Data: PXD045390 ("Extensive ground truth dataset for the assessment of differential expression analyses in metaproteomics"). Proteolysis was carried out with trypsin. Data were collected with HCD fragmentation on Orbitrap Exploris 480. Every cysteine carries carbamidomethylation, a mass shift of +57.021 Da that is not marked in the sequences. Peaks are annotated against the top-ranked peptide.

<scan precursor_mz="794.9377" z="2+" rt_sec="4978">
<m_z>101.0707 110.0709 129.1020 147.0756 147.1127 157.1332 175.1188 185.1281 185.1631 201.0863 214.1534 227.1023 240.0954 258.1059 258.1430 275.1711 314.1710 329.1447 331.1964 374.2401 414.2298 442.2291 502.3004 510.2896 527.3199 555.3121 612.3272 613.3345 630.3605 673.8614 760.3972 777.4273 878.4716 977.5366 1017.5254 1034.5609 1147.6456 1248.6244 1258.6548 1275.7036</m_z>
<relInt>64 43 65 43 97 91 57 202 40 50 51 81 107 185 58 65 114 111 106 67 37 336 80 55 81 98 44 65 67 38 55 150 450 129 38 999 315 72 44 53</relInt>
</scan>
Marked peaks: 147.11 -> y1 +K | 275.17 -> y2 +Q | 374.24 -> y3 +V | 502.30 -> y4 +Q | 630.36 -> y5 +Q | 777.43 -> y6 +F | 878.47 -> y7 +T | 977.54 -> y8 +V | 1034.56 -> y9 +G | 1147.65 -> y10 +I | 1275.70 -> y11 +Q | 185.13 -> b2 +LA | 314.17 -> b3 +E | 442.23 -> b4 +Q | 555.31 -> b5 +I | 129.10 -> y1-H2O | 258.14 -> y2-NH3 | 613.33 -> y5-NH3 | 760.40 -> y6-NH3 | 157.13 -> a2 | 527.32 -> a5 | 201.09 -> int. AE | 240.10 -> int. EQ-H2O | 258.11 -> int. EQ | 329.14 -> int. AEQ | 101.07 -> immonium Q
Leading candidate: LAEQIGVTFQQVQK
Confidence in the match: 99%
Modified residues: none | Formula: C71H117N19O22 | Theoretical neutral mass: 1587.8621 Da | Matched intensity: 85% | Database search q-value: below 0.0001 | Residues whose order the peaks leave open: L1-A2